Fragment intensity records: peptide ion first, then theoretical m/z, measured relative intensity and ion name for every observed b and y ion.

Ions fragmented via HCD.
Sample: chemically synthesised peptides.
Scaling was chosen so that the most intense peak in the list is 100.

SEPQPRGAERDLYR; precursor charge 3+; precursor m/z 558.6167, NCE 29
175.119 46 y1
217.082 40 b2
361.701 49 y5++
451.266 31 y3
554.778 8 b10++
566.293 11 y4
612.292 56 b11++
616.828 10 y10++
729.384 100 y12++
750.365 48 b13++
952.448 8 b9

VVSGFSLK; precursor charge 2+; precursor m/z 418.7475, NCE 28
147.113 2 y1
199.144 19 b2
260.197 4 y2
276.163 1 y5++
286.176 1 b3
319.679 1 y6++
347.229 5 y3
369.213 1 y7++
494.297 2 y4
551.319 5 y5
638.351 100 y6
737.419 19 y7

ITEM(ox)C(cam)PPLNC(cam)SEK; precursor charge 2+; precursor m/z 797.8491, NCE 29
147.113 3 y1
215.139 6 b2
344.182 5 b3
363.187 3 y3
472.729 6 y8++
491.217 8 b4
523.218 6 y4
552.744 3 y9++
626.262 3 y10++
637.261 9 y5
651.248 4 b5
741.307 3 y12++
750.345 5 y6
847.398 17 y7
944.451 100 y8
1104.481 18 y9
1251.517 5 y10
1380.559 4 y11

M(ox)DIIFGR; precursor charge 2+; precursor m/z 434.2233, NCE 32
175.119 12 y1
232.140 15 y2
246.650 1 y4++
263.070 32 b2
376.154 24 b3
379.209 62 y3
492.293 100 y4
605.377 40 y5
720.404 23 y6

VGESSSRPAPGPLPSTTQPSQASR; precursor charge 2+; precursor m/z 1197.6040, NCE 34
175.119 46 y1
373.172 9 b4
645.331 40 y6
703.337 64 b7
762.394 28 y15++
773.390 13 y7
797.913 8 y16++
846.439 13 y17++
871.427 30 b9
874.438 13 y8
924.490 13 y18++
968.006 16 y19++
1011.522 12 y20++
1025.501 13 b11
1055.038 100 y21++
1067.032 11 b22++
1119.559 9 y22++
1159.570 63 y11
1235.638 47 b13
1426.729 9 y14
1523.781 58 y15
1621.818 12 b17
1691.871 51 y17
1749.877 25 b18

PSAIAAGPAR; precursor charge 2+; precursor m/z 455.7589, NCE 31
175.119 13 y1
185.092 34 b2
256.129 53 b3
343.209 4 y3
369.213 17 b4
400.230 31 y4
440.250 6 b5
471.267 47 y5
511.287 3 b6
542.305 100 y6
655.389 40 y7
726.426 58 y8
736.399 8 b9
813.458 66 y9

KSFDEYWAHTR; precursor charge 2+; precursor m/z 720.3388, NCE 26
175.119 26 y1
216.134 21 b2
276.167 24 y2
363.203 6 b3
413.226 34 y3
478.230 57 b4
484.263 51 y4
607.272 16 b5
612.775 41 y9++
656.291 100 y10++
670.342 55 y5
770.336 18 b6
833.405 62 y6
956.415 14 b7
962.448 84 y7
1027.452 11 b8
1077.475 51 y8
1164.511 14 b9
1224.543 63 y9
1265.559 5 b10
1311.575 92 y10

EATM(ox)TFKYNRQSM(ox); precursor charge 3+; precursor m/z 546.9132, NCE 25
166.053 46 y1
201.087 5 b2
253.085 10 y2
302.135 1 b3
326.148 1 y5++
381.144 1 y3
407.679 6 y6++
471.727 24 y7++
537.245 13 y4
545.261 42 y8++
595.785 100 y9++
629.798 2 b10++
651.288 17 y5
669.302 42 y10++
719.826 55 y11++
737.343 3 b12++
755.345 9 y12++
814.351 14 y6
942.446 2 y7

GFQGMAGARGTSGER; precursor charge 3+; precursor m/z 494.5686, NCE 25
175.119 3 y1
205.097 11 b2
333.156 3 b3
381.696 1 y7++
390.177 1 b4
417.215 2 y8++
445.726 14 y9++
448.215 1 y4
481.244 18 y10++
546.764 10 y11++
549.263 1 y5
575.275 100 y12++
592.255 1 b6
639.304 74 y13++